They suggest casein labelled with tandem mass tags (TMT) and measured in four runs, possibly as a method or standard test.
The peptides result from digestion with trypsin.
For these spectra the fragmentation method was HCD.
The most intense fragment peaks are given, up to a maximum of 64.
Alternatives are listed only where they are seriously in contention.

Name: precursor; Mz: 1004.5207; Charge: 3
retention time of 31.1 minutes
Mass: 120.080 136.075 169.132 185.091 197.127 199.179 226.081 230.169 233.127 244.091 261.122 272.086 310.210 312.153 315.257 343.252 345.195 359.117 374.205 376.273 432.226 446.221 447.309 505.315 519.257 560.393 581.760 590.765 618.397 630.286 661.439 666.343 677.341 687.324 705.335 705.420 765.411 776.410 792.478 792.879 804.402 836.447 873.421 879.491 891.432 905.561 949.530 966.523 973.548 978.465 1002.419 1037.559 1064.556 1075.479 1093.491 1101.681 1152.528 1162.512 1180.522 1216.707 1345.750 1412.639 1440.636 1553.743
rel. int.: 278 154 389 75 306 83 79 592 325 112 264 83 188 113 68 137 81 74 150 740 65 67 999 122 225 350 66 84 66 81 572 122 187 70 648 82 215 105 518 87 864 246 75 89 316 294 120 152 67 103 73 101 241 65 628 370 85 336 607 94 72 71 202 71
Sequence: (tmt)-DSSWVSSDSPYLLEDPVLMTIAK(tmt)
Certainty: 99%
PTMs: a TMT 6/10/11-plex tag on the N-terminus and a TMT 6/10/11-plex tag on K23 | Calculated monoisotopic mass: 3010.5615 Da | Precursor error: -7.0 ppm | Measured neutral mass: 3010.540 Da | Residues the ladder does not order: P10-Y11, P16-V17
Assignments: {"immonium Y": 136.075, "int PV-CO": 169.132, "int SP": 185.091, "int PV": 197.127, "intact tag": 230.169, "int PY-CO": 233.127, "int PY": 261.122, "int PVL": 310.210, "int DPV": 312.153, "b1": 345.195, "int PYL": 374.205, "y1": 376.273, "b2": 432.226, "y2": 447.309, "b3": 519.257, "y3": 560.393, "y4": 661.439, "a4": 677.341, "b4-H2O": 687.324, "b4": 705.335, "a5": 776.410, "y5": 792.478, "b5": 804.402, "b6-H2O": 873.421, "b6": 891.432, "y6": 905.561, "b7": 978.465, "b8-H2O": 1075.479, "b8": 1093.491, "y8": 1101.681, "a9": 1152.528, "b9-H2O": 1162.512, "b9": 1180.522, "y9": 1216.707, "y10": 1345.750, "a11": 1412.639, "b11": 1440.636}